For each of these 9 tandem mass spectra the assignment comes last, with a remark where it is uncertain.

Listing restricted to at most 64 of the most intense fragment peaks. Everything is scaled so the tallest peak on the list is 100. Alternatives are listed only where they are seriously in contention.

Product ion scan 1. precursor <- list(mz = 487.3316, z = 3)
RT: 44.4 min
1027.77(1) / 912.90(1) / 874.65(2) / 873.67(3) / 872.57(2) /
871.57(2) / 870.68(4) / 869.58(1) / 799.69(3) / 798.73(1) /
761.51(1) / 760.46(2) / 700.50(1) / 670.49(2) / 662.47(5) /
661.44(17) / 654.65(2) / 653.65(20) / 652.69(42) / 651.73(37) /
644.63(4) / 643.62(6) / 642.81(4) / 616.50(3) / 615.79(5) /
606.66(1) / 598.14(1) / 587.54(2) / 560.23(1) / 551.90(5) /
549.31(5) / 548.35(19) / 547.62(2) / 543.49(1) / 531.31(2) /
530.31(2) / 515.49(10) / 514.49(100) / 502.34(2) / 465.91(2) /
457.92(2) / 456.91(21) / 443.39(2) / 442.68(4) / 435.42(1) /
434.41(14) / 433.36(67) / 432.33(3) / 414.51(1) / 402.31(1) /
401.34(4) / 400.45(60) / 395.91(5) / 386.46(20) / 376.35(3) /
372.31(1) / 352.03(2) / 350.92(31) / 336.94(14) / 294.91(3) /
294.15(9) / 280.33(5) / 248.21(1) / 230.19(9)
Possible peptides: {"[+229.1629]-K[+229.1629]VIEVGK[+229.1629]": "40%", "[+229.1629]-K[+229.1629]LVPSTK[+229.1629]": "35%"}
Precursor neutral mass: 1458.973 Da
Annotation, assuming the first: b5++ 514.49 | y2 433.36 | b3++ 400.45 | y4 661.44 | y2 isotope 434.41 | b1++ 294.15 | y4 isotope 662.47 | y6 873.67 | y1 376.35 | b3 799.69 | y6 isotope 874.65

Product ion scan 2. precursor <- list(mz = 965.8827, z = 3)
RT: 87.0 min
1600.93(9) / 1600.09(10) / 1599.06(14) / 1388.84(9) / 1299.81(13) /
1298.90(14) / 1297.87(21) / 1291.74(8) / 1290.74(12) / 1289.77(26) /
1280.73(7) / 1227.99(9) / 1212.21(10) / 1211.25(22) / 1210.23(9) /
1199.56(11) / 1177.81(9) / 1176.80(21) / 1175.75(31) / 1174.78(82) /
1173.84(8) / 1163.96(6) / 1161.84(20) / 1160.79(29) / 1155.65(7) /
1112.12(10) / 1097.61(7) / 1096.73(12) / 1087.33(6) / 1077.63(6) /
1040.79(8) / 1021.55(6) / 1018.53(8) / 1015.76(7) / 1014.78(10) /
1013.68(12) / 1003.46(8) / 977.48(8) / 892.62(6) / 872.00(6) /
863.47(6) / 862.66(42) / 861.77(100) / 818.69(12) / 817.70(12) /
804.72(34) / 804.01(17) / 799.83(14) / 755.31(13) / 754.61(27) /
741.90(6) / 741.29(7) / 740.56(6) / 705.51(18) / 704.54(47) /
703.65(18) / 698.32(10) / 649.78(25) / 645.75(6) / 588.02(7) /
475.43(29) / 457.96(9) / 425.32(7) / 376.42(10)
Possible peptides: {"[+229.1629]-LVFDIPVFHPLVDPTSGELDVK[+229.1629]": "99%"}
Explained intensity: 65%
Backbone bonds with an ion: 14 of 21
Source protein: AKT-interacting protein (AKTIP, Q9H8T0)
Protein's organism: Homo sapiens
Precursor neutral mass: 2894.626 Da
Annotation: b13++ 861.77 | y9 1174.78 | b4 704.54 | y9 isotope 1175.75 | b8 1160.79 | y2 475.43 | b11++ 754.61 | y10 1289.77 | b9++ 649.78 | b20++ 1211.25 | b9 1297.87 | b8 isotope 1161.84 | b4 isotope 705.51 | y4 703.65 | b12++ 804.01 | b9 isotope 1298.90 | y13 1599.06 | y18++ 1096.73 | b7 1013.68 | y10 isotope 1290.74 | b5 817.70 | y13 isotope 1600.09 | b10++ 698.32 | b7 isotope 1014.78 | y1 376.42 | y20++ 1227.99 | y11 1388.84 | y9++ 588.02 | y8 1077.63 | y10++ 645.75

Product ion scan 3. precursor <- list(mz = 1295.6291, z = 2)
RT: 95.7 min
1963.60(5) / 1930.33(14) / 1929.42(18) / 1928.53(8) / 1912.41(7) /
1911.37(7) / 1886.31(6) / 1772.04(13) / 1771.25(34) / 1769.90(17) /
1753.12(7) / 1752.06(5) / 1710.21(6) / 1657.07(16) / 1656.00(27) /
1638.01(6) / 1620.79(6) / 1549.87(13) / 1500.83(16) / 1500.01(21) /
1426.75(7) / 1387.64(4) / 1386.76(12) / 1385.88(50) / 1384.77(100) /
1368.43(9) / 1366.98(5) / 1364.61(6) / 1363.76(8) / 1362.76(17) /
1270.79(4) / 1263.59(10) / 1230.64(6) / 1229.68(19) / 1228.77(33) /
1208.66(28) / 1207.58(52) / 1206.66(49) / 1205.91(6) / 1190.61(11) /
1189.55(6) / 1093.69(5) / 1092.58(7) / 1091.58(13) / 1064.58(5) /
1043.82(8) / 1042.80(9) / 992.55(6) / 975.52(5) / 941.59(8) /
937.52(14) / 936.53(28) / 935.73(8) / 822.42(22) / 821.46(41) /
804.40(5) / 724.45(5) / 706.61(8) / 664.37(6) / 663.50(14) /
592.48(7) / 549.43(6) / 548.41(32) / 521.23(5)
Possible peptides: {"[+229.1629]-QYANDNGVDGVWTYDDATK[+229.1629]": "99%"}
Explained intensity: 62%
Backbone bonds with an ion: 13 of 18
Source protein: Immunoglobulin G-binding protein G (spg, P06654)
Protein's organism: Streptococcus sp.
Precursor neutral mass: 2589.244 Da
Annotation: y10 1384.77 | y10 isotope 1385.88 | b9 1206.66 | b5 821.46 | y8 1228.77 | y3 548.41 | y13 1656.00 | b5 isotope 822.42 | y11 1500.01 | y8 isotope 1229.68 | y14 1769.90 | b11 1362.76 | y13 isotope 1657.07 | y11 isotope 1500.83 | y4 663.50 | b8 1091.58 | b10 1263.59 | y7 1042.80 | y6 941.59 | b6 935.73 | b4 706.61 | b11 isotope 1363.76 | b3 592.48 | b8 isotope 1092.58 | y3 isotope 549.43 | y4 isotope 664.37 | b7 992.55 | b9-NH3 1189.55 | y13-H2O 1638.01 | y14-H2O 1752.06 | b5-NH3 804.40 | b7-NH3 975.52

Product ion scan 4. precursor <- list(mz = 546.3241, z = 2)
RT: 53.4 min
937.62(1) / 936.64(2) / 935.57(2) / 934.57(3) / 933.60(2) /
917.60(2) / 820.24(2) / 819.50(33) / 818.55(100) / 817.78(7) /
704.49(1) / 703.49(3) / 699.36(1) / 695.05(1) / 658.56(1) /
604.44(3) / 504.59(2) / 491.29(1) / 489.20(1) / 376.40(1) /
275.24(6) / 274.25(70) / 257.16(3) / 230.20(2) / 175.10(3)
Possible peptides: {"[+229.1629]-GFGLVDVR": "99%"}
Explained intensity: 86%
Backbone bonds with an ion: 4 of 7
Source protein: Disks large homolog 5 (DLG5, Q8TDM6)
Protein's organism: Homo sapiens
Precursor neutral mass: 1090.634 Da
Annotation: b6 818.55 | y2 274.25 | b6 isotope 819.50 | b4 604.44 | y1 175.10 | y2-NH3 257.16 | b5 703.49 | b7 917.60 | b5 isotope 704.49

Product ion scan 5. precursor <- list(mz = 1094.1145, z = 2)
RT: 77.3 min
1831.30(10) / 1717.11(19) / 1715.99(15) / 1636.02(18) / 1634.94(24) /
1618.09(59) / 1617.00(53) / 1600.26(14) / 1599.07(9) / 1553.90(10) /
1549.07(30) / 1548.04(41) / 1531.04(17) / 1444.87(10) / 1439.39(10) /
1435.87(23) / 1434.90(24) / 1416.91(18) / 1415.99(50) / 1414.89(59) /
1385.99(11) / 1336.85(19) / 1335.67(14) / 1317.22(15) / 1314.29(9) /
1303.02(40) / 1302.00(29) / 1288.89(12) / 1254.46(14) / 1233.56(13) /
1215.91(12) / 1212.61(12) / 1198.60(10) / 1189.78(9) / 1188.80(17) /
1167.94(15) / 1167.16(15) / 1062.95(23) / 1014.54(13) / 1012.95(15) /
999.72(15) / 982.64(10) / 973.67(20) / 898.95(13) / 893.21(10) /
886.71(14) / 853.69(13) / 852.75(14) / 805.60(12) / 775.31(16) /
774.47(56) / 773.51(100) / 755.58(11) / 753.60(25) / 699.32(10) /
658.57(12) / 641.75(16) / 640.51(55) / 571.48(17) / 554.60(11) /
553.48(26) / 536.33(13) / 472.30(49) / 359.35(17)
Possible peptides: {"[+229.1629]-ELVSDLSSQFVISPPALR": "99%"}
Explained intensity: 60%
Backbone bonds with an ion: 11 of 17
Source protein: Protein ELYS (AHCTF1, Q8WYP5)
Protein's organism: Homo sapiens
Precursor neutral mass: 2186.214 Da
Annotation: b5 773.51 | y13 1414.89 | b5 isotope 774.47 | y6 640.51 | y15 1617.00 | y13 isotope 1415.99 | b2 472.30 | b12 1548.04 | b12 isotope 1549.07 | y5 or b3-H2O 553.48 | y7 753.60 | b11 1434.90 | b13 1634.94 | b11 isotope 1435.87 | b7 973.67 | y16 isotope 1717.11 | b13 isotope 1636.02 | b12-NH3 1531.04 | b1 or y3 359.35 | b3 571.48 | b9 1188.80 | y9 999.72 | y16 1715.99 | y8 852.75 | b6 886.71 | b4 658.57 | b5-H2O 755.58 | b9 isotope 1189.78

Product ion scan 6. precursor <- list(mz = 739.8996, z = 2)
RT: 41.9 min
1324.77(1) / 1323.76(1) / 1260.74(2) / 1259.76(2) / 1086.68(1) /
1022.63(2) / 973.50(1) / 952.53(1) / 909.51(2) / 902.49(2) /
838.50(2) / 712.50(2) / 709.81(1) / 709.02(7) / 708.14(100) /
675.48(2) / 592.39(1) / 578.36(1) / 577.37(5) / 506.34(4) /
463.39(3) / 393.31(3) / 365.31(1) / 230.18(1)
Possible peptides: {"[+229.1629]-YLAYM[+15.9949]ESK[+229.1629]": "90%"}
Explained intensity: 14%
Backbone bonds with an ion: 5 of 7
Source protein: Lysine-specific demethylase 4C (KDM4C, Q9H3R0)
Protein's organism: Homo sapiens
Precursor neutral mass: 1477.785 Da
Annotation: b3 577.37 | b2 506.34 | b1 393.31 | y2 463.39 | a4 712.50 | a1 365.31 | b3 isotope 578.36 | y3 592.39

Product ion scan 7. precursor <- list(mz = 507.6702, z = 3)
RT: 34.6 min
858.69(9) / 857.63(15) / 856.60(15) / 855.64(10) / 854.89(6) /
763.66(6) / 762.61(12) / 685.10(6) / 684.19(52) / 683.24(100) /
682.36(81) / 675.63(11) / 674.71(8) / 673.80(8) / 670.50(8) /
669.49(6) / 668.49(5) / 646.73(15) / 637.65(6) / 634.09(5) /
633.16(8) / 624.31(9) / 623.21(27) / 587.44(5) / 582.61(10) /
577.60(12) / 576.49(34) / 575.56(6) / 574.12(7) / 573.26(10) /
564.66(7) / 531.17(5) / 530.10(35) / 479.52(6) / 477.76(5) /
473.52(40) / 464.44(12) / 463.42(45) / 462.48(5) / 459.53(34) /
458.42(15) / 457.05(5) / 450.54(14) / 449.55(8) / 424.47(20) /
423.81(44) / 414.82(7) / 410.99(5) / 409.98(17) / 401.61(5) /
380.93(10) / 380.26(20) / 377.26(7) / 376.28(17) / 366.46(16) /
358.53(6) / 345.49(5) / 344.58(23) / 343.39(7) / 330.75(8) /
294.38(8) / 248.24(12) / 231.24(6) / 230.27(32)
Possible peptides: {"[+229.1629]-K[+229.1629]TASVLSK[+229.1629]": "99%"}
Explained intensity: 29%
Backbone bonds with an ion: 6 of 7
Source protein: Ribosomal L1 domain-containing protein 1 (RSL1D1, O76021)
Protein's organism: Homo sapiens
Precursor neutral mass: 1519.989 Da
Annotation: y2 463.42 | b4++ 423.81 | b5++ 473.52 | b6++ 530.10 | y3 576.49 | b3++ 380.26 | y1 376.28 | y5 762.61 | y2 isotope 464.44 | y3 isotope 577.60 | y4 675.63 | b2-H2O 670.50 | y5 isotope 763.66 | b1 587.44

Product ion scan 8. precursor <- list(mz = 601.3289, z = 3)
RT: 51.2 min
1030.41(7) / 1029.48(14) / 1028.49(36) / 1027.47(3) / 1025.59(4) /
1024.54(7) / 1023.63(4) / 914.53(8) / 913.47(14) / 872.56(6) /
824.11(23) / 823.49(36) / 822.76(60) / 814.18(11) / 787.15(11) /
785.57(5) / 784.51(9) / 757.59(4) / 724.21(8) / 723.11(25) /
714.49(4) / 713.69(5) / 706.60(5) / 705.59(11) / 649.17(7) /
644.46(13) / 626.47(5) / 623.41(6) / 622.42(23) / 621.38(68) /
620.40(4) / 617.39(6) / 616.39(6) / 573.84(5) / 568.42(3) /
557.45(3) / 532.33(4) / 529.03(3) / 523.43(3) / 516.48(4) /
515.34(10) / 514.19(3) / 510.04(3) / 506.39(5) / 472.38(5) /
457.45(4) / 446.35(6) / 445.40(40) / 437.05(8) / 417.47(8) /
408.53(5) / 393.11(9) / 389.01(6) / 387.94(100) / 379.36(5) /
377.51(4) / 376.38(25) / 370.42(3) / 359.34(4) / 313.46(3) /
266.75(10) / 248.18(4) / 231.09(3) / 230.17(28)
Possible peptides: {"[+229.1629]-YLDYEDLERK[+229.1629]": "99%"}
Explained intensity: 51%
Backbone bonds with an ion: 8 of 9
Source protein: Lysine-specific demethylase 4C (KDM4C, Q9H3R0)
Protein's organism: Homo sapiens
Precursor neutral mass: 1800.965 Da
Annotation: y4++ 387.94 | b3 621.38 | y5++ 445.40 | b6 1028.49 | y1 376.38 | b3 isotope 622.42 | b6 isotope 1029.48 | b5 913.47 | y3-NH3 644.46 | y9++ 705.59 | y2++ 266.75 | b4 784.51 | b5 isotope 914.53 | y5-NH3 872.56 | b4 isotope 785.57 | b2 506.39 | y1 isotope 377.51 | y2 532.33 | y6++ 510.04

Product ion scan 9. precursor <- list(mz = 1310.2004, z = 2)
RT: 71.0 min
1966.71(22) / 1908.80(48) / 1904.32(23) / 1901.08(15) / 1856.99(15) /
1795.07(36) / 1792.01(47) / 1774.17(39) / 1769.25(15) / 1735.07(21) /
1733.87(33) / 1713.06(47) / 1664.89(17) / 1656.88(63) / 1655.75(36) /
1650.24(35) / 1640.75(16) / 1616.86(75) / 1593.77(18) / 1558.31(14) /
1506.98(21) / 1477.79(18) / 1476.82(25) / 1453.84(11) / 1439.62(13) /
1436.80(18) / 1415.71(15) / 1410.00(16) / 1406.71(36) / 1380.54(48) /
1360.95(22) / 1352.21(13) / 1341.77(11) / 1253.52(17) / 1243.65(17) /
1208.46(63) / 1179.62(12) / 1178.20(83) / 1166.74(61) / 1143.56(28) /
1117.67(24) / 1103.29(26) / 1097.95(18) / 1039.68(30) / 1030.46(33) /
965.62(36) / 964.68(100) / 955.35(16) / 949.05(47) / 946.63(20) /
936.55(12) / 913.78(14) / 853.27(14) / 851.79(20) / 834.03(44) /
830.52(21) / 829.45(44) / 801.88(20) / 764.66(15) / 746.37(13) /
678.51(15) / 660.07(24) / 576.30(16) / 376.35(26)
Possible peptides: {"[+229.1629]-TDVGNLGSGIYFSDSLSTSIK[+229.1629]": "99%"}
Explained intensity: 29%
Backbone bonds with an ion: 8 of 20
Source protein: Protein mono-ADP-ribosyltransferase PARP4 (PARP4, Q9UKK3)
Protein's organism: Homo sapiens
Precursor neutral mass: 2618.386 Da
Annotation: y7 964.68 | y9 1166.74 | b6 829.45 | b14 1655.75 | y7 isotope 965.62 | b9 1030.46 | y14 1733.87 | b10 1143.56 | y1 376.35 | y11 1476.82 | b6 isotope 830.52 | y7-H2O 946.63 | y11 isotope 1477.79 | b8-H2O 955.35 | y3 576.30 | y5-H2O 746.37 | b12 1453.84

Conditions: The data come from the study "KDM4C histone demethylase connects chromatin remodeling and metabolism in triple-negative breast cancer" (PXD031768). The sample derives from Homo sapiens. Conditions of this sample: extract: KDM4C chromatin immunoprecipitation (RIME). The protein sample was treated with trypsin for digestion. These are CID spectra acquired on LTQ Orbitrap Velos. Fragments were measured at unit resolution, so match them within 0.5 m/z.